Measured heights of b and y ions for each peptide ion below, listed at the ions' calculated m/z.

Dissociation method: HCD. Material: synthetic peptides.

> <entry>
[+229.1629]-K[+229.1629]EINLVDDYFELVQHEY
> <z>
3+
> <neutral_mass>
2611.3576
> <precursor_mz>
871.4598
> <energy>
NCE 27
idx|Ion m/z|Int.|ion
1|358.739|5|b2²⁺
2|415.281|9|b3²⁺
3|448.183|59|y3
4|472.302|11|b4²⁺
5|528.845|34|b5²⁺
6|576.241|30|y4
7|578.379|39|b6²⁺
8|635.892|45|b7²⁺
9|675.310|11|y5
10|693.406|57|b8²⁺
11|774.937|34|b9²⁺
12|788.394|7|y6
13|848.472|41|b10²⁺
14|912.993|98|b11²⁺
15|969.535|100|b12²⁺
16|1019.069|52|b13²⁺
17|1064.505|9|y8
18|1083.098|52|b14²⁺
19|1227.568|11|y9
20|1342.595|7|y10
21|1457.622|9|y11

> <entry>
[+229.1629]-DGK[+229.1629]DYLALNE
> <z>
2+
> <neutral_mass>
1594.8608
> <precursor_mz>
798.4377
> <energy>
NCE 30
idx|Ion m/z|Int.|ion
1|262.103|11|y2
2|345.197|100|b1
3|375.187|3|y3
4|446.225|1|y4
5|519.287|13|b5²⁺
6|575.829|44|b6²⁺
7|611.348|87|b7²⁺
8|667.890|75|b8²⁺
9|722.372|3|y6
10|724.911|59|b9²⁺
11|759.477|1|b3
12|874.503|9|b4
13|1150.651|3|b6
14|1221.688|6|b7
15|1251.678|32|y9
16|1334.772|3|b8

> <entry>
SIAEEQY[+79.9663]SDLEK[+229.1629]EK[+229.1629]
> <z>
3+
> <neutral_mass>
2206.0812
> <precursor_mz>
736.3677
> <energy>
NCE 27
idx|Ion m/z|Int.|ion
1|201.123|45|b2
2|272.160|27|b3
3|376.276|28|y1
4|401.203|18|b4
5|431.792|28|y3²⁺
6|496.313|29|y4²⁺
7|505.318|14|y2
8|530.246|5|b5
9|552.855|22|y5²⁺
10|610.369|24|y6²⁺
11|653.885|71|y7²⁺
12|775.399|100|y8²⁺
13|839.429|43|y9²⁺
14|903.950|38|y10²⁺
15|968.471|42|y11²⁺
16|1003.990|93|y12²⁺

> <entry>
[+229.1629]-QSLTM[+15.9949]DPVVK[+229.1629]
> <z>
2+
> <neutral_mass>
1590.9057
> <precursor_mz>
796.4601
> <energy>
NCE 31
idx|Ion m/z|Int.|ion
1|358.229|15|b1
2|376.276|27|y1
3|445.261|7|b2
4|475.344|10|y2
5|558.345|10|b3
6|659.393|7|b4
7|671.465|100|y4
8|786.492|6|y5
9|806.428|3|b5
10|921.455|45|b6
11|933.528|3|y6
12|1034.575|5|y7
13|1117.576|4|b8
14|1147.659|2|y8
15|1216.645|7|b9
16|1234.691|6|y9

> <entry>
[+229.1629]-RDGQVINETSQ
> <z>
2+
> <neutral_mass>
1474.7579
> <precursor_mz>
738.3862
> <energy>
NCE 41
idx|Ion m/z|Int.|ion
1|147.076|76|y1
2|234.108|57|y2
3|335.156|4|y3
4|386.271|24|b1
5|393.227|48|b5²⁺
6|449.769|49|b6²⁺
7|501.298|38|b2
8|506.790|100|b7²⁺
9|558.320|29|b3
10|571.312|56|b8²⁺
11|621.836|12|b9²⁺
12|665.352|5|b10²⁺
13|686.378|55|b4
14|785.447|66|b5
15|898.531|24|b6
16|1012.574|38|b7
17|1141.616|18|b8

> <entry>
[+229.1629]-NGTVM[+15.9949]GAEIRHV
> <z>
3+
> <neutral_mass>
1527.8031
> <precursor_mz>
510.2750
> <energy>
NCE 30
idx|Ion m/z|Int.|ion
1|118.086|3|y1
2|255.145|8|y2
3|262.669|5|y4²⁺
4|327.190|4|y5²⁺
5|344.213|2|b1
6|362.709|5|y6²⁺
7|391.219|15|y7²⁺
8|401.235|5|b2
9|411.246|14|y3
10|464.737|37|y8²⁺
11|502.282|61|b3
12|514.271|3|y9²⁺
13|524.330|27|y4
14|601.351|100|b4
15|637.840|13|b10²⁺
16|653.373|45|y5
17|706.369|12|b11²⁺
18|724.410|15|y6
19|748.386|7|b5
20|781.432|78|y7
21|805.408|11|b6
22|876.445|2|b7
23|928.467|15|y8
24|1005.487|3|b8

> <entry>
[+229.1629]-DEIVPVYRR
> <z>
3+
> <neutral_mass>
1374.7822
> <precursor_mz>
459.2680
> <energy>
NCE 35
idx|Ion m/z|Int.|ion
1|175.119|47|y1
2|247.645|4|y3²⁺
3|297.180|1|y4²⁺
4|331.220|3|y2
5|345.197|16|b1
6|345.706|100|y5²⁺
7|395.240|9|y6²⁺
8|451.782|7|y7²⁺
9|474.240|96|b2
10|494.283|10|y3
11|516.303|24|y8²⁺
12|587.324|70|b3
13|593.352|5|y4
14|601.343|5|b8²⁺
15|686.392|19|b4
16|690.405|26|y5
17|789.473|1|y6

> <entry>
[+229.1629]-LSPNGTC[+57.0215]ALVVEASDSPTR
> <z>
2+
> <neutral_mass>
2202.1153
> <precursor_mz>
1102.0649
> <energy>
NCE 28
idx|Ion m/z|Int.|ion
1|175.119|4|y1
2|343.254|37|b1
3|373.219|7|y3
4|430.286|51|b2
5|460.251|100|y4
6|575.278|2|y5
7|641.382|6|b4
8|662.310|4|y6
9|698.403|4|b5
10|733.348|19|y7
11|799.451|6|b6
12|862.390|9|y8
13|887.425|9|y17²⁺
14|930.941|9|y18²⁺
15|959.482|4|b7
16|961.458|12|y9
17|1030.519|6|b8
18|1060.527|9|y10
19|1143.603|9|b9
20|1173.611|4|y11
21|1242.671|13|b10
22|1244.648|4|y12
23|1341.740|6|b11
24|1404.679|5|y13
25|1470.782|8|b12
26|1505.726|2|y14
27|1541.819|2|b13
28|1562.748|3|y15
29|1743.878|17|b15
30|1773.844|12|y17

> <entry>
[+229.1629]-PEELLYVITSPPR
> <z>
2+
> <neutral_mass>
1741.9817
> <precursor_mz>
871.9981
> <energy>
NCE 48
idx|Ion m/z|Int.|ion
1|175.119|56|y1
2|272.172|20|y2
3|369.224|59|y3
4|456.266|74|b2
5|557.304|48|y5
6|585.308|100|b3
7|670.388|26|y6
8|698.392|86|b4
9|769.457|4|y7
10|811.476|82|b5
11|932.520|4|y8
12|974.540|38|b6
13|1045.604|4|y9
14|1073.608|8|b7
15|1158.688|2|y10
16|1287.740|2|b9

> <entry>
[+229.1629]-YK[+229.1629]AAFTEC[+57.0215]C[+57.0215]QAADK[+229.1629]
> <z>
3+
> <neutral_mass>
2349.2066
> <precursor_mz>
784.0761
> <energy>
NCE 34
idx|Ion m/z|Int.|ion
1|375.749|11|b2²⁺
2|376.276|100|y1
3|393.234|11|b1
4|411.268|21|b3²⁺
5|446.786|50|b4²⁺
6|491.303|48|y2
7|520.321|44|b5²⁺
8|562.340|86|y3
9|570.845|38|b6²⁺
10|633.377|88|y4
11|635.366|59|b7²⁺
12|715.381|46|b8²⁺
13|750.491|9|b2
14|761.435|25|y5
15|795.396|26|b9²⁺
16|821.529|10|b3
17|859.426|44|b10²⁺
18|892.566|15|b4
19|894.944|16|b11²⁺
20|921.466|27|y6
21|930.463|6|b12²⁺
22|979.497|4|y13²⁺
23|987.976|12|b13²⁺
24|1039.634|11|b5
25|1081.497|10|y7
26|1140.682|8|b6
27|1210.539|6|y8
28|1269.724|8|b7
29|1311.587|3|y9

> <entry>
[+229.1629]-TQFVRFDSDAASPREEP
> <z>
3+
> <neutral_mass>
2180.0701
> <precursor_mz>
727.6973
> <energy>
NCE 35
idx|Ion m/z|Int.|ion
1|116.071|18|y1
2|331.218|6|b1
3|431.261|21|b5²⁺
4|459.276|18|b2
5|504.795|3|b6²⁺
6|562.309|79|b7²⁺
7|605.825|3|b8²⁺
8|606.345|24|b3
9|627.310|18|y5
10|663.338|100|b9²⁺
11|698.857|12|b10²⁺
12|705.413|18|b4
13|714.342|12|y6
14|734.375|27|b11²⁺
15|777.891|33|b12²⁺
16|785.379|9|y7
17|856.416|61|y8
18|925.937|6|y16²⁺
19|971.443|9|y9
20|1058.475|36|y10
21|1173.502|9|y11
22|1320.570|6|y12

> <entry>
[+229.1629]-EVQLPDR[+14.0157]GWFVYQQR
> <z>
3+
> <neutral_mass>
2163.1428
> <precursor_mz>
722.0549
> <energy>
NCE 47
idx|Ion m/z|Int.|ion
1|175.119|69|y1
2|303.178|13|y2
3|359.213|92|b1
4|431.236|8|y3
5|458.281|65|b2
6|569.825|7|b8²⁺
7|586.340|100|b3
8|594.299|15|y4
9|627.331|5|y9²⁺
10|662.864|9|b9²⁺
11|693.368|16|y5
12|699.424|32|b4
13|736.398|9|b10²⁺
14|840.436|14|y6
15|911.504|12|b6
16|1026.516|7|y7
17|1083.537|13|y8

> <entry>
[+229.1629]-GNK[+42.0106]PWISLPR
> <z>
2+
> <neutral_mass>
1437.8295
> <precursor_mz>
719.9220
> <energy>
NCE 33
idx|Ion m/z|Int.|ion
1|175.119|36|y1
2|272.172|64|y2
3|287.192|26|b1
4|385.256|14|y3
5|401.235|29|b2
6|427.740|26|b5²⁺
7|472.288|26|y4
8|484.282|7|b6²⁺
9|527.798|10|b7²⁺
10|571.340|100|b3
11|585.372|8|y5
12|668.393|4|b4
13|771.451|4|y6
14|854.472|19|b5
15|868.504|34|y7
16|967.556|12|b6
17|1054.588|10|b7
18|1167.672|6|b8